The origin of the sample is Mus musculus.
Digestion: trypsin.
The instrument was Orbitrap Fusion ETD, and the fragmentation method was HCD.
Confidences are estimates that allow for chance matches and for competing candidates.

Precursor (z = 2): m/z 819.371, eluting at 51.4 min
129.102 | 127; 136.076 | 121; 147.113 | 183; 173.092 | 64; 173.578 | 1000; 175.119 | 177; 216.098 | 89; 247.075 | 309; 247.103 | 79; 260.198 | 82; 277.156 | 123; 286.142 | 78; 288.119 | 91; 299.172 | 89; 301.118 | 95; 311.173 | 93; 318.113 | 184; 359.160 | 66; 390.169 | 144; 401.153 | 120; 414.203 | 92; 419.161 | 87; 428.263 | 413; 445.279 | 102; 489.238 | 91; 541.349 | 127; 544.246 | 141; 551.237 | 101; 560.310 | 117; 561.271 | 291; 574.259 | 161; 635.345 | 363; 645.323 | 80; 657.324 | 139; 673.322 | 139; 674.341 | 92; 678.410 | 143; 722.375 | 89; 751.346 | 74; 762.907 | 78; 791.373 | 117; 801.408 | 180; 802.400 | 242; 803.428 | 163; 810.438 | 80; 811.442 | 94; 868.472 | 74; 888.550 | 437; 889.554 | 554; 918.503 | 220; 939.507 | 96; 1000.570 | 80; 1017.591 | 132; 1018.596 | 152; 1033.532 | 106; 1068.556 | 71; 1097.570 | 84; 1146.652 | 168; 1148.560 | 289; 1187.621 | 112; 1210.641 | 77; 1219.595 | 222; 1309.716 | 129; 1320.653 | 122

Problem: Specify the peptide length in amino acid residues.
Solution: Residue count: 15.

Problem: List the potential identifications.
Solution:
1) MDATAN(deam)DVPSPYEVK: secure, 99%

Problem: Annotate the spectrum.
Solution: {"y5": 635.345, "b2": 247.075, "y10": 1148.560, "y7-NH3": 802.400, "y11": 1219.595, "y8": 918.503, "b3": 318.113, "y1": 147.113, "y7-H2O": 801.408, "PSPYE internal": 574.259, "PYE internal": 390.169, "PSPYEV internal": 673.322, "y1-H2O": 129.102, "y12": 1320.653, "imm(Y)": 136.076, "b4-H2O": 401.153, "y9": 1033.532, "DAT internal": 288.119, "PYEV internal": 489.238, "y6": 722.375, "b4": 419.161, "DATA internal": 359.160}

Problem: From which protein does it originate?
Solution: Protein disulfide-isomerase A3 (Pdia3, P27773), residues 434 to 448.

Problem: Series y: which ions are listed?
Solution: y1, y5, y6, y8, y9, y10, y11 and y12.